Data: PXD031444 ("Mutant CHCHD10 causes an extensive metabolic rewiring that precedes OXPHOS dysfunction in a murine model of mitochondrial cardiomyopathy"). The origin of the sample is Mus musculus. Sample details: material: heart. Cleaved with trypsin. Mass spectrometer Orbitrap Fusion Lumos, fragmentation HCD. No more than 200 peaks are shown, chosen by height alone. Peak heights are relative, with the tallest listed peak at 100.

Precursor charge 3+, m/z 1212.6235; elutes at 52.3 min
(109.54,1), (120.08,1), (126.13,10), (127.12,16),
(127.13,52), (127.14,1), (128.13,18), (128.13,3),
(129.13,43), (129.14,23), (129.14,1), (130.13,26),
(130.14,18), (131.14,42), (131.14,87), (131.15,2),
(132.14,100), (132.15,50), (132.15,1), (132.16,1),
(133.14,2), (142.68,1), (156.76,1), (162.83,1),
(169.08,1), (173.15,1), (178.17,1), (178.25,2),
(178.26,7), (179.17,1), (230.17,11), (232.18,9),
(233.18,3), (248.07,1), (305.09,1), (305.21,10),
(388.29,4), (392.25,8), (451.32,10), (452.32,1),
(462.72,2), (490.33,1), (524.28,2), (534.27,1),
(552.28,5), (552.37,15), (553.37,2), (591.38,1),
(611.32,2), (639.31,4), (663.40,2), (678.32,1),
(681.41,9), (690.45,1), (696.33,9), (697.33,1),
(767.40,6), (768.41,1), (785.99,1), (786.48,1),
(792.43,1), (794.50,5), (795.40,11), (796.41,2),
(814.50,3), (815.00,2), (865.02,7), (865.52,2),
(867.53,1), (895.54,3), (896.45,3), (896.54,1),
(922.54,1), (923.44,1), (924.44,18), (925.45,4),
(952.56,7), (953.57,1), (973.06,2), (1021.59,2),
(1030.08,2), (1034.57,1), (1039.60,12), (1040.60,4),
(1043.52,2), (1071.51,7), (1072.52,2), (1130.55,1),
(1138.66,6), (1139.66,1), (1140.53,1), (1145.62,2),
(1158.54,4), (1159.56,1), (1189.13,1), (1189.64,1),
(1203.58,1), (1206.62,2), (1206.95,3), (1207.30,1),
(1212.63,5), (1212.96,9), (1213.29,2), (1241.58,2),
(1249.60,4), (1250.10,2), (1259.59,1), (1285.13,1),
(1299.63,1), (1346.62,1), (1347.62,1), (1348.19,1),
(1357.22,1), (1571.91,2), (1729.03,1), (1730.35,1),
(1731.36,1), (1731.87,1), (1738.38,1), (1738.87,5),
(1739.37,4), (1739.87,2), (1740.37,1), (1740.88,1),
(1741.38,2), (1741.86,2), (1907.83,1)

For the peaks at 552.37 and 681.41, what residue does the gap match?
A difference of 129.04 is observed; it matches glutamate (E), residue mass 129.04.

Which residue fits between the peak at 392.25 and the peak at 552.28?
Subtraction gives 160.03, which matches the residue mass of cysteine (C) with carbamidomethylation (160.03).

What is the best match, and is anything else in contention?
[TMTpro]-SC[Carbamidomethyl]SGVEFSTSGSSNTDTGK[TMTpro]VSGTLETK[TMTpro] (99%)

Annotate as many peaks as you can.
451.32 (y1); 552.37 (y2); 681.41 (y3); 794.50 (y4); 895.54 (y5); 952.56 (y6); 1039.60 (y7); 1138.66 (y8); 785.99 (y9(2+)); 814.50 (y10(2+)); 1729.03 (y11); 865.02 (y11(2+)); 922.54 (y12(2+)); 973.06 (y13(2+)); 1030.08 (y14(2+)); 1145.62 (y17(2+)); 1189.13 (y18(2+)); 392.25 (b1); 552.28 (b2); 639.31 (b3); 696.33 (b4); 795.40 (b5); 924.44 (b6); 1071.51 (b7); 1158.54 (b8); 1259.59 (b9); 1346.62 (b10); 1907.83 (b16); 1249.60 (b19(2+)); 663.40 (y3-18); 1021.59 (y7-18); 534.27 (b2-18); 678.32 (b4-18); 1140.53 (b8-18); 1241.58 (b9-18); 524.28 (a2); 611.32 (a3); 767.40 (a5); 896.45 (a6); 1043.52 (a7); 1130.55 (a8); 1206.62 (parent-18(3+)); 1212.63 (parent(3+)); 248.07 (int. C[Carbamidomethyl]S); 305.09 (int. C[Carbamidomethyl]SG); 490.33 (int. GK[TMTpro]); 591.38 (int. TGK[TMTpro]); 690.45 (int. TGK[TMTpro]V); 120.08 (imm. F); 305.21 (tag ion); 126.13 (reporter ion); 127.12 (reporter ion); 127.13 (reporter ion); 127.14 (reporter ion); 128.13 (reporter ion); 128.13 (reporter ion); 129.13 (reporter ion); 129.14 (reporter ion); 129.14 (reporter ion); 130.13 (reporter ion); 130.14 (reporter ion); 131.14 (reporter ion); 131.14 (reporter ion); 131.15 (reporter ion); 132.14 (reporter ion); 132.15 (reporter ion); 132.15 (reporter ion); 133.14 (reporter ion); 452.32 (y1 M+1); 553.37 (y2 M+1); 697.33 (b4 M+1); 768.41 (a5 M+1); 796.41 (b5 M+1); 815.00 (y10(2+) M+1); 865.52 (y11(2+) M+1); 896.54 (y5 M+1); 925.45 (b6 M+1); 953.57 (y6 M+1); 1040.60 (y7 M+1); 1072.52 (b7 M+1); 1139.66 (y8 M+1); 1189.64 (y18(2+) M+1); 1206.95 (parent-18(3+) M+1); 1212.96 (parent(3+) M+1); 1213.29 (parent(3+) M+2); 1250.10 (b19(2+) M+1); 1347.62 (b10 M+1)